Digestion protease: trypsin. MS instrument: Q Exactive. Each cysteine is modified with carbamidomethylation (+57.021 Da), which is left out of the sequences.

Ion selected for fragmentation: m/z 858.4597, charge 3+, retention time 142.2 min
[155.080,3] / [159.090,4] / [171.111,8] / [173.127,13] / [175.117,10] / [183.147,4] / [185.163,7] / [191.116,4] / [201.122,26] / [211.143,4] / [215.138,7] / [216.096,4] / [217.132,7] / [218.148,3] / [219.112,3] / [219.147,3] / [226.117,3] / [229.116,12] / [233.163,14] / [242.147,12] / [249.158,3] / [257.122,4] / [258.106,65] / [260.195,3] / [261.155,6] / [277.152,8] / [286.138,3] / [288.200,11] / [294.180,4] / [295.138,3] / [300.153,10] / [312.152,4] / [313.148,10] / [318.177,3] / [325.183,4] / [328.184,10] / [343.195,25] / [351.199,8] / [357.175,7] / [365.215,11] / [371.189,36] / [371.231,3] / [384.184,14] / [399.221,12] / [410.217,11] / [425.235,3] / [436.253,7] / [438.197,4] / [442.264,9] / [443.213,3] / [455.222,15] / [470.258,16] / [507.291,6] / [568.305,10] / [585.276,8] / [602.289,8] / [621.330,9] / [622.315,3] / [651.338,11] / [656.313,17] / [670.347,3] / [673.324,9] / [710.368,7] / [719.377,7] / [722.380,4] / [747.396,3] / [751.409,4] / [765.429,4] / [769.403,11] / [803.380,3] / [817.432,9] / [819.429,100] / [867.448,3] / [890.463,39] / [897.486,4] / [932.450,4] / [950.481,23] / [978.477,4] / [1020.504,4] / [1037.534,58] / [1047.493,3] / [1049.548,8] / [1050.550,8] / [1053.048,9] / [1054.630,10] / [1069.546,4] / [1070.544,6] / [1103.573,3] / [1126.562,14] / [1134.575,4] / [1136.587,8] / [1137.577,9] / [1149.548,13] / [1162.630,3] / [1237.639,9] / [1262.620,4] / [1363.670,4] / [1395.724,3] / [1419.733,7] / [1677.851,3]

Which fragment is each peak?
155.080 = internal-GP, 183.147 = internal-PL-CO, 191.116 = internal-FA-CO, 201.122 = y(2)-NH3, 211.143 = internal-PL, 215.138 = internal-LT, 216.096 = internal-TN, 218.148 = y(2), 219.112 = internal-FA, 229.116 = internal-DL, 257.122 = internal-NAA, 258.106 = b(3), 286.138 = internal-VDA, 295.138 = internal-PTN-H2O, 300.153 = internal-ADL, 313.148 = internal-PTN, 318.177 = internal-VFA, 328.184 = internal-DLV, 343.195 = a(4), 365.215 = y(3), 371.189 = b(4), 384.184 = internal-APTN, 399.221 = internal-ADLV, 410.217 = y(8) 2+, 436.253 = y(4), 442.264 = a(5), 443.213 = internal-DLVD, 455.222 = internal-PTNAA, 470.258 = b(5), 507.291 = y(5), 585.276 = b(6), 602.289 = internal-PTNAAF, 621.330 = y(6), 656.313 = b(7), 710.368 = b(15)-H2O 2+, 719.377 = b(15) 2+, 722.380 = y(7), 769.403 = b(8), 819.429 = y(8), 890.463 = y(9), 897.486 = b(9), 1020.504 = y(10)-NH3, 1037.534 = y(10), 1069.546 = b(11), 1126.562 = b(12), 1136.587 = y(11), 1237.639 = y(12), 1419.733 = b(15)-H2O

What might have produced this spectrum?
  AADLVDALKGDGPLTVFAPTNAAFAK: 99%

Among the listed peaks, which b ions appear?
b3, b4, b5, b6, b7, b8, b9, b11, b12 and b15.

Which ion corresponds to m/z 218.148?
m/z 218.148 is assigned as y(2), that is, the last 2 residues (AK), charge 1+.